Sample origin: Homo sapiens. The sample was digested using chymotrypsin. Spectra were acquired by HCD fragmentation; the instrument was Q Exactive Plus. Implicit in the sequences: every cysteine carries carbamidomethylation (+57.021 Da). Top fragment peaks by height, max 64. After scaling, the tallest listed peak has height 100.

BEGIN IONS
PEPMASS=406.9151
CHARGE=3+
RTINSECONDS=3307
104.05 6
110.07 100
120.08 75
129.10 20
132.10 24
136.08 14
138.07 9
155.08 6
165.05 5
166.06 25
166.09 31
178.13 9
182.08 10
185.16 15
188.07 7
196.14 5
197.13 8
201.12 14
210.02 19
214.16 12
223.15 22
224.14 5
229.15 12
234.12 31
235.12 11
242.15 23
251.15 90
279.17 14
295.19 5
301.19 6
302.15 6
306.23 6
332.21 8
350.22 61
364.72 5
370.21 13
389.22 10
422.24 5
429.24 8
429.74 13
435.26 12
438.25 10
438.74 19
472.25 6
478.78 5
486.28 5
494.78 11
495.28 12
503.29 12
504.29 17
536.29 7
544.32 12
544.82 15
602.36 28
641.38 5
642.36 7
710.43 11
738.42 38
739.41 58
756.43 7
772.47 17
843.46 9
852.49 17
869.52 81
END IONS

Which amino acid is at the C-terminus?
Leucine or isoleucine (L/I).

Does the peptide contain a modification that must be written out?
None to report.

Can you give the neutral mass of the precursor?
1217.723 Da, which is the difference m/z − 1.00728 multiplied by 3.

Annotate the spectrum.
m/z 110.07: immonium H
m/z 132.10: y1
m/z 185.16: a2
m/z 224.14: b4 2+
m/z 332.21: b3-H2O
m/z 350.22: b3
m/z 435.26: y8 2+
m/z 486.28: b5-H2O
m/z 494.78: y9-H2O 2+
m/z 495.28: y9-NH3 2+
m/z 503.29: y4
m/z 504.29: b5
m/z 544.32: b10 2+
m/z 544.82: b10 2+ isotope
m/z 602.36: y5
m/z 772.47: y7
m/z 852.49: y8-NH3
m/z 869.52: y8

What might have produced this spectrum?
VLHPGIVRTNL
Confidence in the match: 98%

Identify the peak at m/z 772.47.
The ion y7 gives the peak at m/z 772.47; it corresponds to the last 7 residues (GIVRTNL), charge 1+.

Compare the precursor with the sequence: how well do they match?
Error in ppm: -0.8 (calculated m/z 406.9154).

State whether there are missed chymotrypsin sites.
1 skipped, after L2.

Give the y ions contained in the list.
y1, y4, y5, y7 and y8.